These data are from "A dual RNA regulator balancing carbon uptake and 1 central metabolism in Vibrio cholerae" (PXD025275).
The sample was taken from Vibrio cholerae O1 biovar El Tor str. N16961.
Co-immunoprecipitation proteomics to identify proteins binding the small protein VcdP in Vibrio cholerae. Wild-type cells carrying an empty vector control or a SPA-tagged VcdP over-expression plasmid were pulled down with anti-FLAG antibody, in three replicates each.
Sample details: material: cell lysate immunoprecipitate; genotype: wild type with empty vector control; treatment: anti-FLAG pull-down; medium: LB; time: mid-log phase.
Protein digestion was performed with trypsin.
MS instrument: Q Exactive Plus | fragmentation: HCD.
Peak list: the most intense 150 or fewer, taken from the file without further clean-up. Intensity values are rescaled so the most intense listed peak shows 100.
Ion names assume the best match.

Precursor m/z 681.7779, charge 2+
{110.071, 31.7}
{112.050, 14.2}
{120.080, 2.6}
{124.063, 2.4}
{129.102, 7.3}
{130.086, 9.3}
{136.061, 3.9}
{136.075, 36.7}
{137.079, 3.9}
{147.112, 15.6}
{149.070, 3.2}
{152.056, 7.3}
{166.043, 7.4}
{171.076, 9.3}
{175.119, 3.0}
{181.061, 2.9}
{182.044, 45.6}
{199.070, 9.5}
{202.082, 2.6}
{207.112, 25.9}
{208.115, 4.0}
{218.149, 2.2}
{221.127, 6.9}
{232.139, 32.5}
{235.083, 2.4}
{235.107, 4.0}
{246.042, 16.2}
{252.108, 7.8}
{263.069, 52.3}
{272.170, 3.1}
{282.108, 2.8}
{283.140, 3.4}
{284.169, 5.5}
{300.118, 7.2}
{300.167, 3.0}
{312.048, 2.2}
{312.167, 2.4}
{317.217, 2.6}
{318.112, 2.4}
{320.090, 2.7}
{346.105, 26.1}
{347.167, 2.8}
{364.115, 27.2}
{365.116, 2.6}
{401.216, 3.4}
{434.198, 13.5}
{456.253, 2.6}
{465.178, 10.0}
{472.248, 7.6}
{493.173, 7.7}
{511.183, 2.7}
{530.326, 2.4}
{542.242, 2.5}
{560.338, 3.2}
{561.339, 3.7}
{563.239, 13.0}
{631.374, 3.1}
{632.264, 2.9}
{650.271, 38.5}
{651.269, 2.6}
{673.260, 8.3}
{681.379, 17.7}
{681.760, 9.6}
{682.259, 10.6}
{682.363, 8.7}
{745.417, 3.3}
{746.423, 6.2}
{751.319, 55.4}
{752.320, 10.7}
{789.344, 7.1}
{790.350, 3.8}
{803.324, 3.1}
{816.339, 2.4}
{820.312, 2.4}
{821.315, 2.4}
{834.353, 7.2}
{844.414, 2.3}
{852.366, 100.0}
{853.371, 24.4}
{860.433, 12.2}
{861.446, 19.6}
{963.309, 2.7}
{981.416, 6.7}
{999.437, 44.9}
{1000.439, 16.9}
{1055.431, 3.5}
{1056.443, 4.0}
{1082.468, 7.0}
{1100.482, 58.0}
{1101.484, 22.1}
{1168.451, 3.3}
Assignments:
ion	m/z
y1	175.119
y2	232.139
y3	347.167
y4	434.198
y5	563.239
y6	650.271
y7	751.319
y8	852.366
y9	999.437
y10	1100.482
b2	263.069
b3	364.115
b4	511.183
y6-H2O	632.264
y8-H2O	834.353
y9-H2O	981.416
y10-H2O	1082.468
b2-CH4SO	199.070
b3-CH4SO	300.118
b3-H2O	346.105
b4-H2O	493.173
parent-NH3 2+	673.260
imm(F)	120.080
b3 iso1	365.116
y6 iso1	651.269
y7 iso1	752.320
y8 iso1	853.371
y9 iso1	1000.439
y10 iso1	1101.484
Leading candidate: DM(+15.99)TFTTSESDGR, 99%
Formula: C53H83N15O25S
Precursor mass error: +0.5 ppm
Share of listed intensity explained: 57%
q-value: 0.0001
Protein match: Protein translocase subunit SecD (secD, Q9KTY7)
Position in protein: 198-209
Measured neutral mass: 1361.541 Da
Order taken from the database: D1-M2